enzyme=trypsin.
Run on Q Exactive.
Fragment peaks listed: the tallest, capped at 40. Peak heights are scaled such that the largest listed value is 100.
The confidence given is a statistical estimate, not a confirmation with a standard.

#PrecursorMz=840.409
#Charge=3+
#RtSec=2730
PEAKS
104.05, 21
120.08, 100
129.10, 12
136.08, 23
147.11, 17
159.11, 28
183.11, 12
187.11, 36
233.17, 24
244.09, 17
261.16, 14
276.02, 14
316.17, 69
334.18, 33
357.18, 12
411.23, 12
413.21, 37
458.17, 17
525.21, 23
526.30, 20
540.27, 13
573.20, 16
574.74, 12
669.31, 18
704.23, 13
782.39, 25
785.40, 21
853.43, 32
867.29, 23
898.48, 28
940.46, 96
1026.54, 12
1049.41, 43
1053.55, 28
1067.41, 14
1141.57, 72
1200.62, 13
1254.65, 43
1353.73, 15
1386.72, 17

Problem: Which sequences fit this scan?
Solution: MPC(cam)AEDYLSVVLN(deam)QLC(cam)VLHEK
Posterior probability: 90%

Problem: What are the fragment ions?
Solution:
104.05 → M immonium
129.10 → y1-18
136.08 → Y immonium
147.11 → y1
357.18 → int. LN(deam)Q
413.21 → y3
458.17 → int. PC(cam)AE
526.30 → y4
573.20 → int. PC(cam)AED
704.23 → b6
785.40 → y6
867.29 → b7
898.48 → y7
1026.54 → y8
1049.41 → b9-18
1067.41 → b9
1141.57 → y9
1254.65 → y10
1353.73 → y11